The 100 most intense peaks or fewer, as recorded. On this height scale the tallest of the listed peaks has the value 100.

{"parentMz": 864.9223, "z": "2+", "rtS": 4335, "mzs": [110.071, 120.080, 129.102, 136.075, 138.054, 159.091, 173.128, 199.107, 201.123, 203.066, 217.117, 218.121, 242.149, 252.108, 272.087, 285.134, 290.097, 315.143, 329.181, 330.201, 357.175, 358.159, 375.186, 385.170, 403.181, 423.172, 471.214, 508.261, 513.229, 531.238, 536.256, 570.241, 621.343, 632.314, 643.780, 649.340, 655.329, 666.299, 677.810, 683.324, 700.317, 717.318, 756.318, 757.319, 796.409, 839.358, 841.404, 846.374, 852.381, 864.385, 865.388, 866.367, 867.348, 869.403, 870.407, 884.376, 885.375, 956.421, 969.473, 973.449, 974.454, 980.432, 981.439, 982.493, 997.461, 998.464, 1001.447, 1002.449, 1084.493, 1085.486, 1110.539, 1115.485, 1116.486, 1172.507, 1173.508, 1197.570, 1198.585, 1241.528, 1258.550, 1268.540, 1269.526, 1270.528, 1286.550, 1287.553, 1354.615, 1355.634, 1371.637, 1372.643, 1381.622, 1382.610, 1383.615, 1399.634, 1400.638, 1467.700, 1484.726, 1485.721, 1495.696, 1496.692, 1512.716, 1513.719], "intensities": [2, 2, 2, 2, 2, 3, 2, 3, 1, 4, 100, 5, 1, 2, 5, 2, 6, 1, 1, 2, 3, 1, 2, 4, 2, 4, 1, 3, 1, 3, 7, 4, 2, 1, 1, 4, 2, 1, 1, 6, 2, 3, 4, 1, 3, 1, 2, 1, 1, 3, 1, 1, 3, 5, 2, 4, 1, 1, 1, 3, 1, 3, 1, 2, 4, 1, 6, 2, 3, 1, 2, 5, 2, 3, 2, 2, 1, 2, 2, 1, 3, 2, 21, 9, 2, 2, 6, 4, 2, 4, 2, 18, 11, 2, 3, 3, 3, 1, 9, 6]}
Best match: SDSIQWFHNGNLIPT [99%]
Mods: none | Elemental formula: C78H113N21O24 | Bonds covered: 11 of 14 | Observed mass: 1727.830 Da | Order not shown by the fragments: S1-D2, F7-H8, P14-T15
Marked peaks: 110.071 immonium H, 120.080 immonium F, 159.091 immonium W, 173.128 internal SI-28, 199.107 y2-18, 201.123 internal SI, 203.066 b2, 217.117 y2, 218.121 y2 13C, 242.149 internal IQ, 252.108 internal HN, 272.087 b3-18, 285.134 internal FH, 290.097 b3, 315.143 internal QW, 329.181 internal SIQ, 330.201 y3, 375.186 a4, 385.170 b4-18, 403.181 b4, 423.172 internal HNGN, 471.214 internal WFH, 513.229 b5-18, 531.238 b5, 643.780 b11(2+), 700.317 b12(2+), 717.318 b6, 846.374 b7-18, 973.449 a8, 974.454 a8 13C, 1001.447 b8, 1002.449 b8 13C, 1115.485 b9, 1116.486 b9 13C, 1172.507 b10, 1173.508 b10 13C, 1258.550 a11, 1268.540 b11-18, 1269.526 b11-17, 1270.528 b11-17 13C, 1286.550 b11, 1287.553 b11 13C, 1371.637 a12, 1372.643 a12 13C, 1381.622 b12-18, 1382.610 b12-17, 1383.615 b12-17 13C, 1399.634 b12, 1400.638 b12 13C, 1484.726 a13, 1485.721 a13 13C, 1495.696 b13-17, 1496.692 b13-17 13C, 1512.716 b13, 1513.719 b13 13C

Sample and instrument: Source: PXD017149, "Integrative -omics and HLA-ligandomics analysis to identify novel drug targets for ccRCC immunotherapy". In terms of species, the sample is from Homo sapiens. HLA ligandomics of clear cell renal cell carcinoma tumors, paired non-tumor kidney tissue and benign tissues was used to find tumor-exclusive HLA-presented peptides. These were intersected with ccRCC-enriched pathway genes from transcriptomics to propose immunotherapy targets. No protease digestion was performed before the peptides were measured. Instrument used: LTQ Orbitrap. Fragmentation used: HCD.